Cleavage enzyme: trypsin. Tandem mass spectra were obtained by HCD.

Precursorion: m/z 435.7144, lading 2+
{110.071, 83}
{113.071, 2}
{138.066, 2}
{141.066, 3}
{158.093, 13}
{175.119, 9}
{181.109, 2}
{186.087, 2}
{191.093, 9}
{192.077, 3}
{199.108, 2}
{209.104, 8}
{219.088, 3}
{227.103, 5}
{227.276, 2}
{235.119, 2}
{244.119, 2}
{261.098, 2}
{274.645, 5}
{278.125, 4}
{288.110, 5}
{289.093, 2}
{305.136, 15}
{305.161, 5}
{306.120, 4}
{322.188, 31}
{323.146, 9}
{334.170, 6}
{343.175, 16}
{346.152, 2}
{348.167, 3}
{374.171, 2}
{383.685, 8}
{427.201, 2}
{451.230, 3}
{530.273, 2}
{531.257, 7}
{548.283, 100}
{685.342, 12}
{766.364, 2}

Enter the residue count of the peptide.
A total of 7 residues.

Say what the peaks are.
* 548.283 = y4
* 110.071 = immonium H
* 322.188 = y2
* 343.175 = y5++
* 305.136 = b3-H2O
* 158.093 = a2
* 685.342 = y5
* 323.146 = b3
* 175.119 = y1
* 209.104 = internal AH
* 531.257 = y4-NH3
* 334.170 = y5-H2O++
* 274.645 = y4++
* 227.103 = internal PE
* 305.161 = y2-NH3
* 306.120 = b3-NH3
* 451.230 = y3
* 235.119 = internal HP
* 199.108 = internal PE-CO
* 427.201 = precursor-NH3++
* 181.109 = internal AH-CO
* 186.087 = b2
* 374.171 = internal PEF
* 530.273 = y4-H2O

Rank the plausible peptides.
NAHPEFR, probability 99%

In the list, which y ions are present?
y1, y2, y3, y4 and y5.

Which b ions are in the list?
b2 and b3.

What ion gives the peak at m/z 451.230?
The ion observed at m/z 451.230 is y3. It represents the last 3 residues (EFR), charge 1+.